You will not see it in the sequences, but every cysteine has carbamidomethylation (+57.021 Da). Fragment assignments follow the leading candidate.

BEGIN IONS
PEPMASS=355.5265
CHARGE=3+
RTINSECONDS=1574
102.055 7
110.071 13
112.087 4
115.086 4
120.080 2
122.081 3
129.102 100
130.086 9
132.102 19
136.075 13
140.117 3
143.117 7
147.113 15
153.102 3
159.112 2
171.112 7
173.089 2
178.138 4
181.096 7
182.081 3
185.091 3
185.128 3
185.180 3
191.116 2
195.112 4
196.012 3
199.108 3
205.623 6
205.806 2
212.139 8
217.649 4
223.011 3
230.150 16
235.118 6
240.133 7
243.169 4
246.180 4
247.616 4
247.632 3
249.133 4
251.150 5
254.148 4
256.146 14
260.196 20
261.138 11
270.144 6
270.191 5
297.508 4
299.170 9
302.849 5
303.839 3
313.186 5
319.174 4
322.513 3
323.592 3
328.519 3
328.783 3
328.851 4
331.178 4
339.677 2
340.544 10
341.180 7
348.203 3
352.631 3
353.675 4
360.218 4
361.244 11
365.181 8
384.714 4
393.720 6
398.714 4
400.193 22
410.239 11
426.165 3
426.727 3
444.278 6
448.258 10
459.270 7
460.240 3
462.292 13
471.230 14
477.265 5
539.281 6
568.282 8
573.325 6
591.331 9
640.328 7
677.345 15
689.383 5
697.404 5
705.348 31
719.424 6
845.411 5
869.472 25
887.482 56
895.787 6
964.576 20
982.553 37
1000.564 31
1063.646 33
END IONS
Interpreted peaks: 132.102 = y1 +L; 260.196 = y2 +K; 361.244 = y3 +T; 462.292 = y4 +T; 591.331 = y5 +E; 719.424 = y6 +K; 360.218 = y6++; 459.270 = y8++ +PT; 243.169 = y2-NH3; 444.278 = y4-H2O; 573.325 = y5-H2O; 181.096 = b2-CH4SO; 410.239 = b4-CH4SO; 539.281 = b5-CH4SO; 640.328 = b6-CH4SO; 869.472 = b8-CH4SO; 102.055 = Imm-E
Interpretation: M(ox)PTKETTKL
Certainty: 90%
Mods: oxidation on M1 | Molecular formula: C45H81N11O16S | Theoretical neutral mass: 1063.5583 Da | Mass error: -0.6 ppm | Matched intensity: 18% | Bonds covered: 7 of 8 | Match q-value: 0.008 | From protein: Mitotic checkpoint serine/threonine-protein kinase BUB1 beta (BUB1B, O60566) | Organism: Homo sapiens | Measured neutral mass: 1063.558 Da

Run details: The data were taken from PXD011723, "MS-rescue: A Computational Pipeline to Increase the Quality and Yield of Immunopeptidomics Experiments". The sample analysed here came from Homo sapiens. Protease: none. Mass spectrometer: Orbitrap Fusion Lumos.